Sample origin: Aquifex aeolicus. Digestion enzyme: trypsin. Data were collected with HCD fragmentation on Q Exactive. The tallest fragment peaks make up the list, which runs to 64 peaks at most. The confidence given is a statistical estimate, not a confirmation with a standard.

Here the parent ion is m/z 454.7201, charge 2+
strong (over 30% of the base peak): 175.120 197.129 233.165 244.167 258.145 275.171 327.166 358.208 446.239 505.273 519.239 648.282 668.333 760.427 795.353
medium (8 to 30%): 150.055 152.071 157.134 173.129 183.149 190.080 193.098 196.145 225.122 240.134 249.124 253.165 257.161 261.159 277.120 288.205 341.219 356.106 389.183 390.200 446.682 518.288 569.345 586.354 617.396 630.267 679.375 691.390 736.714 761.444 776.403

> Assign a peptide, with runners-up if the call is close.
LFEEDQK
Chance of being right: 0.99

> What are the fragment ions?
* 233.165 = a2
* 257.161 = y2-H2O
* 258.145 = y2-NH3
* 261.159 = b2
* 275.171 = y2
* 390.200 = b3
* 519.239 = b4
* 630.267 = y5-H2O
* 648.282 = y5
* 795.353 = y6

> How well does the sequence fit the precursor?
The m/z should be 454.7216 in theory, so the error is -3.4 ppm.

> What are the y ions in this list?
y2, y5 and y6.

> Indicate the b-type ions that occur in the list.
b2, b3 and b4.